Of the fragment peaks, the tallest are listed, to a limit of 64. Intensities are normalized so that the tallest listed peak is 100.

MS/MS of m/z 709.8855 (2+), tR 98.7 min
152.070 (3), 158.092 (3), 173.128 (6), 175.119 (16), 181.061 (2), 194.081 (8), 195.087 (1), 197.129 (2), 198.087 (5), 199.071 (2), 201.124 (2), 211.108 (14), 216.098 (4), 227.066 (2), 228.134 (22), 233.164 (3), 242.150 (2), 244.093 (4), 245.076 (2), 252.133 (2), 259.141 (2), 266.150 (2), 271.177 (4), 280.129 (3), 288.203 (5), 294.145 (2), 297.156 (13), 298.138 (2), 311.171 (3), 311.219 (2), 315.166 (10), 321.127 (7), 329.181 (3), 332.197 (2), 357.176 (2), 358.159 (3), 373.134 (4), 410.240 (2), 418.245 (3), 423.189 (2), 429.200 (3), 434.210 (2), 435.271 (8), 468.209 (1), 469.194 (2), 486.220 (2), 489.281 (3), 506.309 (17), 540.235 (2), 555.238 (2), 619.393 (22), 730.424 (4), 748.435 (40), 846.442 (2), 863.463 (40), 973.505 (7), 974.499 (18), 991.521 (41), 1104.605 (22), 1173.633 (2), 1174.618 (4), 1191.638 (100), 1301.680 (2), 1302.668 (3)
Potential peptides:
#1 VQSLQDEIAFIR - 0.99
PTMs: none
Molecular formula: C63H103N17O20
Monoisotopic mass: 1417.7565 Da
Cleavages seen: 10 of 11
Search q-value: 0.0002
Order not shown by the fragments: V1-Q2
Labelled peaks:
y1-NH3+ 158.092
SL-CO internal 173.128
y1+ 175.119
QS-H2O internal 198.087
SL internal 201.124
b2-NH3+ 211.108
QS internal 216.098
DE-H2O internal 227.066
b2+ 228.134
LQ internal 242.150
QD internal 244.093
DE internal 245.076
y2-NH3+ 271.177
y2+ 288.203
b3-H2O+ 297.156
b3-NH3+ 298.138
QSL-H2O internal 311.171
b3+ 315.166
QSL internal 329.181
IAF internal 332.197
LQD internal 357.176
DEI internal 358.159
QDE internal 373.134
b4-H2O+ 410.240
y3-NH3+ 418.245
DEIA internal 429.200
y3+ 435.271
LQDE internal 486.220
y4-NH3+ 489.281
y4+ 506.309
y5+ 619.393
y6-H2O+ 730.424
y6+ 748.435
y7-NH3+ 846.442
y7+ 863.463
y8-H2O+ 973.505
y8-NH3+ 974.499
y8+ 991.521
y9+ 1104.605
y10-H2O+ 1173.633
y10-NH3+ 1174.618
y10+ 1191.638
y11-H2O+ 1301.680
y11-NH3+ 1302.668

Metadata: The study asks how the proteome of the anoxia-tolerant crucian carp responds to anoxia and reoxygenation. Brain, heart and liver from fish kept in normoxia, five days of anoxia, or five days of anoxia plus one day of reoxygenation (six fish per group) were analysed by label-free proteomics. Experimental condition: organism: Carassius carassius. Proteins were subjected to digestion with trypsin. Analysis was carried out on Q Exactive.